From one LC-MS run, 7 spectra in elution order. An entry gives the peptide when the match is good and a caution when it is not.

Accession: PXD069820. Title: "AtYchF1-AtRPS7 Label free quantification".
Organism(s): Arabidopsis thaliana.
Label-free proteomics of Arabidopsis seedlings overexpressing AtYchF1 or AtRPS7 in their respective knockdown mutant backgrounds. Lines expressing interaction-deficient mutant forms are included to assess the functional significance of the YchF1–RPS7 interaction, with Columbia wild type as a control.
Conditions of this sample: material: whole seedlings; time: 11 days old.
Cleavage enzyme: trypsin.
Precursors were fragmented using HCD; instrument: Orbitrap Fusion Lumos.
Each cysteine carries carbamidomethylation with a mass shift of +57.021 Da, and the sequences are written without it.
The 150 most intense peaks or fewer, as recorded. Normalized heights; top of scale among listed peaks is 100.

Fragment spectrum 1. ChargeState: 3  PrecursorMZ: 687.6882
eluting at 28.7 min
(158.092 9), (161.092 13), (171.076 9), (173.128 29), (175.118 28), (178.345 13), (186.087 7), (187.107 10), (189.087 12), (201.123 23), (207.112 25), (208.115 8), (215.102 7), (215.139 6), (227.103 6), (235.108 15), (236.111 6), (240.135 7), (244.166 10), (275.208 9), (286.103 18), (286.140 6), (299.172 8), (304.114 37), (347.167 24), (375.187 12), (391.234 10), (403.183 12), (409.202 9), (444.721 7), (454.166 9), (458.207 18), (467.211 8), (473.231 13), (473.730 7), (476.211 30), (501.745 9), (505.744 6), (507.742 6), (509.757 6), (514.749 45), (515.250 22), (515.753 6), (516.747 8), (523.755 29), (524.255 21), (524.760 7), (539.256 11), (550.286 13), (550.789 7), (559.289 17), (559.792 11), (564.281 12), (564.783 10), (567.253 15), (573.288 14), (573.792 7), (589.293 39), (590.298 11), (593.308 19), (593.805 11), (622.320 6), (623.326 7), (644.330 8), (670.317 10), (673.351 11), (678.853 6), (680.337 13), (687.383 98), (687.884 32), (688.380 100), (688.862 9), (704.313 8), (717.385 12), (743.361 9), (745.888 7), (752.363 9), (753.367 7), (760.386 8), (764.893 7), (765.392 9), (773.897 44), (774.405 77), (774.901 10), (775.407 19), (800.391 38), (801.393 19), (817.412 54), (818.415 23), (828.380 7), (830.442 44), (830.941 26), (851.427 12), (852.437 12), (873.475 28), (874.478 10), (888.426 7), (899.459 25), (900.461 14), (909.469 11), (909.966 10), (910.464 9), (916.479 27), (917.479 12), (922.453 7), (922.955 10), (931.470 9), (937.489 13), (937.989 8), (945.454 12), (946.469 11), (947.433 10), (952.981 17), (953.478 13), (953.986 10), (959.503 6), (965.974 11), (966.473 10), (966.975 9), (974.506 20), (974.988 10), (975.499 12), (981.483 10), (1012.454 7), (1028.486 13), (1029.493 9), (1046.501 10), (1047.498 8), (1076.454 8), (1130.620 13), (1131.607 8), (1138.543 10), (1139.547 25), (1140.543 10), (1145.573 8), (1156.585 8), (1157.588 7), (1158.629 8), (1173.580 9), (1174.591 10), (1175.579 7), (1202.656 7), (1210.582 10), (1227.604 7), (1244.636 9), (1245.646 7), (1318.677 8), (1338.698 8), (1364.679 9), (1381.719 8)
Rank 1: LSGGDHIHAGTVVGK[Carbamyl]LEGDR
Probability: 0.90
Competing matches: n/a
Mods: carbamylation on K15 | Calculated monoisotopic mass: 2060.0399 Da | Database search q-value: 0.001 | Organism: Arabidopsis thaliana
Explained peaks: 175.118 y1, 347.167 y3, 476.211 y4, 589.293 y5, 760.386 y6, 817.412 y7, 916.479 y8, 1381.719 y13, 201.123 b2, 567.253 b6, 680.337 b7, 409.202 b8++, 888.426 b9, 444.721 b9++, 945.454 b10, 473.231 b10++, 1046.501 b11, 523.755 b11++, 1145.573 b12, 573.288 b12++, 1244.636 b13, 158.092 y1-NH3, 743.361 y6-NH3, 800.391 y7-NH3, 899.459 y8-NH3, 550.286 y10-NH3++, 1156.585 y11-NH3, 1364.679 y13-NH3, 922.453 y18-NH3++, 965.974 y19-NH3++, 240.135 b3-H2O, 1028.486 b11-H2O, 514.749 b11-H2O++, 564.281 b12-H2O++, 173.128 a2, 539.256 a6, 473.730 b10++ isotope, 515.250 b11-H2O++ isotope, 515.753 b11-H2O++ 2nd isotope, 524.255 b11++ isotope, 524.760 b11++ 2nd isotope, 550.789 y10-NH3++ isotope, 564.783 b12-H2O++ isotope, 573.792 b12++ isotope, 590.298 y5 isotope, 801.393 y7-NH3 isotope, 818.415 y7 isotope, 900.461 y8-NH3 isotope, 917.479 y8 isotope, 922.955 y18-NH3++ isotope, 966.473 y19-NH3++ isotope, 966.975 y19-NH3++ 2nd isotope, 1029.493 b11-H2O isotope, 1047.498 b11 isotope, 1157.588 y11-NH3 isotope, 1245.646 b13 isotope

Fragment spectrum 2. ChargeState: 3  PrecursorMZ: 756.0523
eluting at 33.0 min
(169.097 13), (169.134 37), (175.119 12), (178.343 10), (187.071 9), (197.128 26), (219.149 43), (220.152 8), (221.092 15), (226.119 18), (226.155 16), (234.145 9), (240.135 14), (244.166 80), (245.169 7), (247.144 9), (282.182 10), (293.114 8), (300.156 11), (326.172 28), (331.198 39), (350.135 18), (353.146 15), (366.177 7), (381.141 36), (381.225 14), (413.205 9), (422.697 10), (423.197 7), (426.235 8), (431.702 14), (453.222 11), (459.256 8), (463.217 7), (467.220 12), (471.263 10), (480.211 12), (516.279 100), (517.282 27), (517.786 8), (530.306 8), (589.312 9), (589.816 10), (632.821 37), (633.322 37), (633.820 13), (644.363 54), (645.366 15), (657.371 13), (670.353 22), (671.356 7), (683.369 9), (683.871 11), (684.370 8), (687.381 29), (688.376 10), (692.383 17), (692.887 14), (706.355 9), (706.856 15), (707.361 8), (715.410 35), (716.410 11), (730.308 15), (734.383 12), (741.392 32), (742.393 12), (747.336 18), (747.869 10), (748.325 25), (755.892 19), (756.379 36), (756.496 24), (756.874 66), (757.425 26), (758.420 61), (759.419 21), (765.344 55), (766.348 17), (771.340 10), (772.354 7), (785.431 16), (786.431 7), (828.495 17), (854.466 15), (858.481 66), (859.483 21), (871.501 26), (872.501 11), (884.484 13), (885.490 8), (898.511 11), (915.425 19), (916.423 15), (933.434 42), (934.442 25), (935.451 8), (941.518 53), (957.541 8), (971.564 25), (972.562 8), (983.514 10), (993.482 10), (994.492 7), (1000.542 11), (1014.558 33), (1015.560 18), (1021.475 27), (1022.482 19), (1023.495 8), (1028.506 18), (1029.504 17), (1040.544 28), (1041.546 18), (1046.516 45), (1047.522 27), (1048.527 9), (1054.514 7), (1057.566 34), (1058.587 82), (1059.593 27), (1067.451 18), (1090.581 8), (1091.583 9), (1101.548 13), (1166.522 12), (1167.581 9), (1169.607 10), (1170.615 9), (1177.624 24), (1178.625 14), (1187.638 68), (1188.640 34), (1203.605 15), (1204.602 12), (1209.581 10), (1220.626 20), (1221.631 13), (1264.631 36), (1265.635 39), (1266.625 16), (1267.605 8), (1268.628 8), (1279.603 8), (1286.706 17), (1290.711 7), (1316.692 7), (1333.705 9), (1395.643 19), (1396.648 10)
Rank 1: EKYETNPALYGELAK[Carbamyl]GQSPK
Probability: 0.90
Competing matches: n/a
Mods: carbamylation on K15 | Calculated monoisotopic mass: 2265.1277 Da | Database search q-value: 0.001
Explained peaks: 244.166 y2, 331.198 y3, 459.256 y4, 516.279 y5, 687.381 y6, 758.420 y7, 871.501 y8, 1000.542 y9, 1057.566 y10, 1220.626 y11, 1333.705 y12, 765.344 b6, 431.702 b7++, 933.434 b8, 467.220 b8++, 1046.516 b9, 1209.581 b10, 1395.643 b12, 226.155 y2-H2O, 670.353 y6-NH3, 741.392 y7-NH3, 983.514 y9-NH3, 1040.544 y10-NH3, 1203.605 y11-NH3, 1316.692 y12-NH3, 240.135 b2-H2O, 747.336 b6-H2O, 422.697 b7-H2O++, 915.425 b8-H2O, 1028.506 b9-H2O, 282.182 internal PAL, 300.156 internal GEL, 350.135 internal YGE, 463.217 internal LYGE, 245.169 y2 isotope, 423.197 b7-H2O++ isotope, 517.282 y5 isotope, 671.356 y6-NH3 isotope, 742.393 y7-NH3 isotope, 759.419 y7 isotope, 766.348 b6 isotope, 872.501 y8 isotope, 916.423 b8-H2O isotope, 934.442 b8 isotope, 935.451 b8 2nd isotope, 1029.504 b9-H2O isotope, 1041.546 y10-NH3 isotope, 1047.522 b9 isotope, 1048.527 b9 2nd isotope, 1204.602 y11-NH3 isotope, 1221.631 y11 isotope, 1396.648 b12 isotope

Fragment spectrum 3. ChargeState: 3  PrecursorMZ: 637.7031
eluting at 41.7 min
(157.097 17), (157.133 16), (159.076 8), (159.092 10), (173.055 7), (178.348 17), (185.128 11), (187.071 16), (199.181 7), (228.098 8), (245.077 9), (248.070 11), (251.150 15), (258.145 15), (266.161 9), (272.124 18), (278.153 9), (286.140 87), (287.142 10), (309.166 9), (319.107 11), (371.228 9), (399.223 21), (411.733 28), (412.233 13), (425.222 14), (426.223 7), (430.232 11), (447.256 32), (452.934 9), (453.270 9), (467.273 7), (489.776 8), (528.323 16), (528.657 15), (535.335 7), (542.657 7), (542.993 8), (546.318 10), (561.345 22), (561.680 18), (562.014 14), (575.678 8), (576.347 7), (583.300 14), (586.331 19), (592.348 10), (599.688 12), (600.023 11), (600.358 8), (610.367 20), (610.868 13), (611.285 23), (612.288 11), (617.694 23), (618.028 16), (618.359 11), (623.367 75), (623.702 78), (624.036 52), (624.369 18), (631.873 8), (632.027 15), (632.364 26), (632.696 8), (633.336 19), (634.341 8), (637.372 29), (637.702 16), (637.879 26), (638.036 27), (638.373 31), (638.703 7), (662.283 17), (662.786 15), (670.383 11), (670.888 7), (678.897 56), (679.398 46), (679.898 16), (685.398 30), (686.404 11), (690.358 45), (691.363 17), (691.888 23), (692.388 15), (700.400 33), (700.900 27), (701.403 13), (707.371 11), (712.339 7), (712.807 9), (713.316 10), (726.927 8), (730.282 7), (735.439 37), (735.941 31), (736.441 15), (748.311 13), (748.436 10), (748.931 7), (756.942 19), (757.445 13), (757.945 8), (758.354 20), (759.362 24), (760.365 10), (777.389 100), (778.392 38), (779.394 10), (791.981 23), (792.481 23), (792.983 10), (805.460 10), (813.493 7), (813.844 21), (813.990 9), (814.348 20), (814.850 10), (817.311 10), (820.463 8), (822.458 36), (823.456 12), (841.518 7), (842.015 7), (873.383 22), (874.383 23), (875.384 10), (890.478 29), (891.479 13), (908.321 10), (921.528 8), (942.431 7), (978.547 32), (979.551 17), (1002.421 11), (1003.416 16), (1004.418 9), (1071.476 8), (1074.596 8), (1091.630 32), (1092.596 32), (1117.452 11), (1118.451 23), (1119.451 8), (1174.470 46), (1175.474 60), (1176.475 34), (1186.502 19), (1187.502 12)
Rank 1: ADVLLHK[Carbamyl]IGVHVRPLSN
Probability: 0.90
Competing matches: n/a
Mods: carbamylation on K7 | Calculated monoisotopic mass: 1910.0850 Da | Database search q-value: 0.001
Explained peaks: 430.232 y4, 586.331 y5, 685.398 y6, 822.458 y7, 411.733 y7++, 921.528 y8, 978.547 y9, 489.776 y9++, 1091.630 y10, 546.318 y10++, 631.873 y11++, 700.400 y12++, 756.942 y13++, 813.493 y14++, 542.657 y14+++, 575.678 y15+++, 187.071 b2, 286.140 b3, 399.223 b4, 820.463 b7, 1074.596 y10-NH3, 691.888 y12-NH3++, 748.436 y13-NH3++, 159.076 a2, 258.145 a3, 371.228 a4, 632.027 precursor-NH3+++, 637.702 precursor+++, 535.335 internal LLHK[Carbamyl], 287.142 b3 isotope, 412.233 y7++ isotope, 542.993 y14+++ isotope, 632.364 precursor-NH3+++ isotope, 632.696 precursor-NH3+++ 2nd isotope, 638.036 precursor+++ isotope, 638.373 precursor+++ 2nd isotope, 638.703 precursor+++ 3rd isotope, 686.404 y6 isotope, 692.388 y12-NH3++ isotope, 700.900 y12++ isotope, 701.403 y12++ 2nd isotope, 748.931 y13-NH3++ isotope, 757.445 y13++ isotope, 757.945 y13++ 2nd isotope, 813.990 y14++ isotope, 823.456 y7 isotope, 979.551 y9 isotope

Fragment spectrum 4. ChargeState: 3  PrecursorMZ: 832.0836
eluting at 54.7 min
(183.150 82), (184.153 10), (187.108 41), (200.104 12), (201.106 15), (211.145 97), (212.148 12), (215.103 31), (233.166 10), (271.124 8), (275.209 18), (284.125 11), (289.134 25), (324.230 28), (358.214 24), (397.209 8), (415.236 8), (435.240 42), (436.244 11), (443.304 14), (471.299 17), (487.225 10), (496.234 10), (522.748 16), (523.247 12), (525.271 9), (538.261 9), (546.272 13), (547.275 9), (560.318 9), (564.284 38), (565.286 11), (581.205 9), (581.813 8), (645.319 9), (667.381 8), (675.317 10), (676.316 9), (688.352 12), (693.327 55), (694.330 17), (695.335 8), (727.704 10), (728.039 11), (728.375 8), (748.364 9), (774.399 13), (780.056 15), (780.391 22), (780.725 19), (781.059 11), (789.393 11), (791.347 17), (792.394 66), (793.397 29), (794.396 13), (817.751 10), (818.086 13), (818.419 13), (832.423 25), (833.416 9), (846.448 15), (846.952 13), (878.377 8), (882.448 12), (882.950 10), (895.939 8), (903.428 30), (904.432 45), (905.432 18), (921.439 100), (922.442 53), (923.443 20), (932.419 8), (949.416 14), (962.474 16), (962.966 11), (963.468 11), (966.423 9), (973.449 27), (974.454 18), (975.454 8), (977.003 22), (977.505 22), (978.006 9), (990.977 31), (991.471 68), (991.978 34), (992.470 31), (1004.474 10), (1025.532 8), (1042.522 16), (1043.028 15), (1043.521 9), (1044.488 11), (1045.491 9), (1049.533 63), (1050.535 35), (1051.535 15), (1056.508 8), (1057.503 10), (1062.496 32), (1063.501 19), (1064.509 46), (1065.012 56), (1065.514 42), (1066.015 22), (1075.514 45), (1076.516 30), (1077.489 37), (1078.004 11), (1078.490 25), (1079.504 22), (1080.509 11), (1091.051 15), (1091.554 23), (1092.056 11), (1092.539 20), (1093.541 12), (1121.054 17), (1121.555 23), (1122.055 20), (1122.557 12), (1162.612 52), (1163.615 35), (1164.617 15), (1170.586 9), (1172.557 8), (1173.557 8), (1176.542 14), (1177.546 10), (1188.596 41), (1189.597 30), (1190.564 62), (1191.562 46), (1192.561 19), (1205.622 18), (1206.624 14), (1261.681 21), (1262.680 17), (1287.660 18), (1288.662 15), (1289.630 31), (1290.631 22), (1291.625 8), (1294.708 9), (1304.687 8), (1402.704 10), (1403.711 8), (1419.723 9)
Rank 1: LPLFGCTDSAQVLK[Carbamyl]EVEECKK
Probability: 0.45
Competing matches: PLLFGCTDSAQVLK[Carbamyl]EVEECKK - 0.15; something else - 0.40
Explained peaks under the best match: 275.209 y2, 435.240 y3, 564.284 y4, 693.327 y5, 792.394 y6, 921.439 y7, 1092.539 y8, 1205.622 y9, 1304.687 y10, 794.396 y20+++, 211.145 b2, 324.230 b3, 471.299 b4, 688.352 b6, 789.393 b7, 904.432 b8, 1062.496 b10, 1190.564 b11, 1289.630 b12, 1402.704 b13, 546.272 y4-H2O, 675.317 y5-H2O, 903.428 y7-H2O, 1075.514 y8-NH3, 538.261 y8-NH3++, 1188.596 y9-NH3, 1287.660 y10-NH3, 973.449 b9-H2O, 1044.488 b10-H2O, 1172.557 b11-H2O, 183.150 a2, 443.304 a4, 200.104 internal AQ, 289.134 internal CK, 358.214 internal PLF, 415.236 internal PLFG, 676.316 internal PLFGCT, 184.153 a2 isotope, 212.148 b2 isotope, 436.244 y3 isotope, 547.275 y4-H2O isotope, 565.286 y4 isotope, 694.330 y5 isotope, 695.335 y5 2nd isotope, 793.397 y6 isotope, 905.432 b8 isotope, 922.442 y7 isotope, 923.443 y7 2nd isotope, 974.454 b9-H2O isotope, 975.454 b9-H2O 2nd isotope, 1045.491 b10-H2O isotope, 1063.501 b10 isotope, 1076.516 y8-NH3 isotope, 1093.541 y8 isotope, 1173.557 b11-H2O isotope, 1189.597 y9-NH3 isotope, 1191.562 b11 isotope, 1192.561 b11 2nd isotope, 1206.624 y9 isotope, 1288.662 y10-NH3 isotope, 1290.631 b12 isotope, 1291.625 b12 2nd isotope, 1403.711 b13 isotope

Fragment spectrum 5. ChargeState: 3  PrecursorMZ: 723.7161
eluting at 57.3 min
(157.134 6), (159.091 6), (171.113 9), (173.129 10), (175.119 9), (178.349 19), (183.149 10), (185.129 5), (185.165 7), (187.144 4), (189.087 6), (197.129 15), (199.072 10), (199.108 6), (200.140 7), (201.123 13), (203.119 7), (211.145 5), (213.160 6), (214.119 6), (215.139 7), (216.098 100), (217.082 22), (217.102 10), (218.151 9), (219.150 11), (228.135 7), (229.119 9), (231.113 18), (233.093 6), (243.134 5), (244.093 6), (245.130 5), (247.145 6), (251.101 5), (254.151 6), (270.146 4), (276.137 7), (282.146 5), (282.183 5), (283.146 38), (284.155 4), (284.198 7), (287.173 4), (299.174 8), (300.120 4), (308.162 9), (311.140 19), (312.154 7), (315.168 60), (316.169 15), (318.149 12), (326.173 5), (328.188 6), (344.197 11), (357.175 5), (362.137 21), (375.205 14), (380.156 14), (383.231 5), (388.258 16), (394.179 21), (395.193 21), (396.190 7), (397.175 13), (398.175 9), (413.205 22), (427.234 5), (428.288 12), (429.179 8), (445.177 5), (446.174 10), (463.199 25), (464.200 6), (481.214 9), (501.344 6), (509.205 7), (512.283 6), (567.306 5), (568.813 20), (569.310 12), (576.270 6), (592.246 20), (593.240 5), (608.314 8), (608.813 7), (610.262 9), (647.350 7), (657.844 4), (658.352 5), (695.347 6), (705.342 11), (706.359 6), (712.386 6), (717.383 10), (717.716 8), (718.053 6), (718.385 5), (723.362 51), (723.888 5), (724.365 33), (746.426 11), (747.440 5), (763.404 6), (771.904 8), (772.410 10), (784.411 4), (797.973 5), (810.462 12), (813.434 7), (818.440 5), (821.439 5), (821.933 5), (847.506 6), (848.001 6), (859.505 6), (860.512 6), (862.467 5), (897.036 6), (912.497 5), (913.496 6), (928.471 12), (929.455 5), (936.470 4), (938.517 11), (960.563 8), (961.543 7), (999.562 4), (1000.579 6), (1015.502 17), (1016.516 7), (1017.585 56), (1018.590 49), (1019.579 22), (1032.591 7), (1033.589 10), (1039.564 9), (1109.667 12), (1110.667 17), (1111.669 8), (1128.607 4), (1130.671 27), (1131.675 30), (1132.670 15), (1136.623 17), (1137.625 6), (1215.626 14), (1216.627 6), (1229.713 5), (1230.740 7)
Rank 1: QGLDLVDLVSLSGSHTIGNSR selected as M+1
Probability: 0.85
Competing matches: something else - 0.15
Mods: none | Calculated monoisotopic mass: 2167.1233 Da | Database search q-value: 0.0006
Explained peaks: 175.119 y1, 647.350 y6, 784.411 y7, 928.471 y9, 1015.502 y10, 1215.626 y12, 608.314 y12++, 657.844 y13++, 771.904 y15++, 821.439 y16++, 299.174 b3, 245.130 y2-NH3, 763.404 y15-NH3++, 282.146 b3-NH3, 396.190 b4-H2O, 397.175 b4-NH3, 1136.623 b11-NH3, 717.383 precursor-H2O+++, 608.813 y12++ isotope, 717.716 precursor-H2O+++ isotope, 718.053 precursor-H2O+++ 2nd isotope, 718.385 precursor-H2O+++ 3rd isotope, 772.410 y15++ isotope, 1137.625 b11-NH3 isotope, 1216.627 y12 isotope

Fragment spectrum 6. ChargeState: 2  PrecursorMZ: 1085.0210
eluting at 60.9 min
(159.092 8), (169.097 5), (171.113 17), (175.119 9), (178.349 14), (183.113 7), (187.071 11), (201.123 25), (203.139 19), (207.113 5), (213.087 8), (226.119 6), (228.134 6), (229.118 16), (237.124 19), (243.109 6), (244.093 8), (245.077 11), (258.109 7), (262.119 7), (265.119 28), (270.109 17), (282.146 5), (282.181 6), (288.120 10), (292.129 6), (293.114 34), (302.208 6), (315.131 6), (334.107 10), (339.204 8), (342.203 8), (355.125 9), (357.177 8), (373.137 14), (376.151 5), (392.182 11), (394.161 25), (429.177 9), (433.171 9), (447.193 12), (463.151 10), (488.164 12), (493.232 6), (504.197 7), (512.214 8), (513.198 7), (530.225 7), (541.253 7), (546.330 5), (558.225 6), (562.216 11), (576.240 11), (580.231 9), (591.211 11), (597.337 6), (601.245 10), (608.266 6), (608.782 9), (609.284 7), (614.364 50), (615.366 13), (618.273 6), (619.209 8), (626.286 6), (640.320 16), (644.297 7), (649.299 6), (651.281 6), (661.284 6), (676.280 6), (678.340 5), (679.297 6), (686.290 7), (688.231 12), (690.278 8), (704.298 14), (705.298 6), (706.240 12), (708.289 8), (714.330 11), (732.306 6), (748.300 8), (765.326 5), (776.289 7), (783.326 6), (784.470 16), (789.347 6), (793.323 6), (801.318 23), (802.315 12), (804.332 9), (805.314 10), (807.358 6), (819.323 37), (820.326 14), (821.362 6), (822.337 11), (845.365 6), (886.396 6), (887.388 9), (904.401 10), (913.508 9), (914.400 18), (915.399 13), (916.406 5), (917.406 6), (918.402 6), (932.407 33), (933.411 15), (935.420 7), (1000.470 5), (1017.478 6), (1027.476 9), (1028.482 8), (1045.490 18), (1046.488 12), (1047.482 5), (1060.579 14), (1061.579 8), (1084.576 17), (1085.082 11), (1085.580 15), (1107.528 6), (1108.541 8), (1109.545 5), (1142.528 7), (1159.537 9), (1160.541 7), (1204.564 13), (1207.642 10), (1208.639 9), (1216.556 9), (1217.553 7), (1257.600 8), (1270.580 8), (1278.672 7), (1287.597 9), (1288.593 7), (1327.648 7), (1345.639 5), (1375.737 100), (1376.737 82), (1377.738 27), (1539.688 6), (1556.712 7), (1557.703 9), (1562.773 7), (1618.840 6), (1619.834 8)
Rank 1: FNAGCGWPAFFEGIPGAITR selected as M+1
Probability: 0.90
Competing matches: FN[Deamidated]AGCGWPAFFEGIPGAITR - 0.05
Mods: only the fixed ones | Calculated monoisotopic mass: 2167.0309 Da | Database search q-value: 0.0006
Explained peaks under the best match: 175.119 y1, 614.364 y6, 784.470 y8, 913.508 y9, 1060.579 y10, 1207.642 y11, 1278.672 y12, 1375.737 y13, 1618.840 y15, 262.119 b2, 597.337 y6-NH3, 776.289 b7-NH3, 226.119 internal PGA, 243.109 internal NAG, 339.204 internal IPGA, 649.299 internal PAFFEG, 159.092 imm. W, 615.366 y6 isotope, 1061.579 y10 isotope, 1208.639 y11 isotope, 1376.737 y13 isotope, 1377.738 y13 2nd isotope, 1619.834 y15 isotope

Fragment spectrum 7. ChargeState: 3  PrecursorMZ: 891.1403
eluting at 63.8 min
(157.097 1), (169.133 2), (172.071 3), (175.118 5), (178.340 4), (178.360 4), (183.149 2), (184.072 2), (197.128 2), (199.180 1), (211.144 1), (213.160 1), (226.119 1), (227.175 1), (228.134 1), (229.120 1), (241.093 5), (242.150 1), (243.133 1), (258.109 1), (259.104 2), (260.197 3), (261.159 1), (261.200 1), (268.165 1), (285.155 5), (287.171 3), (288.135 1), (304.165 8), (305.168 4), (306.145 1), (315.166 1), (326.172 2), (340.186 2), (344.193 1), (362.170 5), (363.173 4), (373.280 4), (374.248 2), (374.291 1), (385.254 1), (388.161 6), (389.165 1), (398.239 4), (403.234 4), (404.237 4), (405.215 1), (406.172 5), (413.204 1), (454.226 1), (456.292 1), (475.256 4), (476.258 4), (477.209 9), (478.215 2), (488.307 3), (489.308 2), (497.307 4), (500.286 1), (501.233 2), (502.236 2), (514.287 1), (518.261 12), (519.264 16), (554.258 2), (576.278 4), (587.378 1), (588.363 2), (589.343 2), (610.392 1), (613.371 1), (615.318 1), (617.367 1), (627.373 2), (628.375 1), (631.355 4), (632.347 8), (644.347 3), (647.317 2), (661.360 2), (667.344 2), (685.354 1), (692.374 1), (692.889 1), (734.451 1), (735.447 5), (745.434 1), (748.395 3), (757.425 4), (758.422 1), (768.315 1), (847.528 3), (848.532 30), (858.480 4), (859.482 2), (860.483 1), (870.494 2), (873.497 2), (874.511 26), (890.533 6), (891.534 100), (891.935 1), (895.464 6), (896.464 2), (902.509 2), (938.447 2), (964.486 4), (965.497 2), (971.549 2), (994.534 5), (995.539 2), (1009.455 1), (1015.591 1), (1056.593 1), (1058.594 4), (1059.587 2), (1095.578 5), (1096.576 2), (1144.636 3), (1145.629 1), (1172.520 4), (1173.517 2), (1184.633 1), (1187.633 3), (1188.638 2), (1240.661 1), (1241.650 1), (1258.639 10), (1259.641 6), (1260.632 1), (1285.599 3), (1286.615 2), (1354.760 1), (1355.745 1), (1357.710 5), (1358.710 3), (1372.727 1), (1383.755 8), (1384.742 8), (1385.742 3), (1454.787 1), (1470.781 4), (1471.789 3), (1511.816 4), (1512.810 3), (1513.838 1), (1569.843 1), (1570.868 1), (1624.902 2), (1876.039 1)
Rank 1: [Carbamyl]-GASFAVADATLLGAPVESLTLNQQVR
Probability: 0.90
Competing matches: n/a
Mods: carbamylation on the N-terminus | Calculated monoisotopic mass: 2670.3977 Da | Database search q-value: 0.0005
Explained peaks: 175.118 y1, 644.347 y5, 757.425 y6, 858.480 y7, 1058.594 y9, 1187.633 y10, 1383.755 y12, 692.374 y12++, 1454.787 y13, 1511.816 y14, 1624.902 y15, 172.071 b2, 259.104 b3, 406.172 b4, 477.209 b5, 576.278 b6, 647.317 b7, 241.093 b3-H2O, 388.161 b4-H2O, 226.119 internal GAP, 242.150 internal AVA, 258.109 internal ADA, 268.165 internal APV, 288.135 internal ASF-H2O, 306.145 internal ASF, 326.172 internal PVE, 405.215 internal SFAV, 413.204 internal PVES, 389.165 b4-H2O isotope, 478.215 b5 isotope, 758.422 y6 isotope, 859.482 y7 isotope, 860.483 y7 2nd isotope, 1188.638 y10 isotope, 1512.810 y14 isotope